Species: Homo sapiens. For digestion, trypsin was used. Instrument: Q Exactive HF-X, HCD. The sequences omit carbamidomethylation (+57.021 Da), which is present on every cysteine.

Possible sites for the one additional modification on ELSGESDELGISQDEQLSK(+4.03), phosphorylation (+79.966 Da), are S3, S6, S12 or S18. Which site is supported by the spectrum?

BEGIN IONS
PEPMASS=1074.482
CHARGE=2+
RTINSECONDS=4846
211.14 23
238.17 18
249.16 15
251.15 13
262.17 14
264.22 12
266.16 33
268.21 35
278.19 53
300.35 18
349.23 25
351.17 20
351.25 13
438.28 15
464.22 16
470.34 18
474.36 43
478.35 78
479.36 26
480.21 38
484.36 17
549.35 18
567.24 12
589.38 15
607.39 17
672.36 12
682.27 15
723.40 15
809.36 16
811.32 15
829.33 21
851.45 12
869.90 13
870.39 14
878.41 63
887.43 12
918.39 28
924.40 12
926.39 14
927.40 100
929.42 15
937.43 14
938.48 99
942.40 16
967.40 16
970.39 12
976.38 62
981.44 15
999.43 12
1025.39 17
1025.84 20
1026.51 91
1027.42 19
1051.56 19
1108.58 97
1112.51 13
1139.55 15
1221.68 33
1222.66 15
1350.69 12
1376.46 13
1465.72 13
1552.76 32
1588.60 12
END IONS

The modification must be on S3, not on S6, to fit y16(2+) at 869.90 and y14 at 1552.76. The ions y8 at 938.48, y10 at 1108.58 and y11 at 1221.68 fit S3 and not S12. Compatible with y8 at 938.48, y10 at 1108.58 and y11 at 1221.68: S3. Not compatible: S18. The modified residue is S3: ELS(+79.97)GESDELGISQDEQLSK(+4.03).

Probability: 0.98
Peaks accounted for: y2 = 238.17, y3 = 351.25, y6 = 723.40, b8-H3PO4 = 829.33, y7 = 851.45, y16(2+) = 869.90, y8 = 938.48, b9-H3PO4 = 942.40, b10-H3PO4 = 999.43, y9 = 1051.56, y10 = 1108.58, b11-H3PO4 = 1112.51, y11 = 1221.68, y12 = 1350.69, y13 = 1465.72, y14 = 1552.76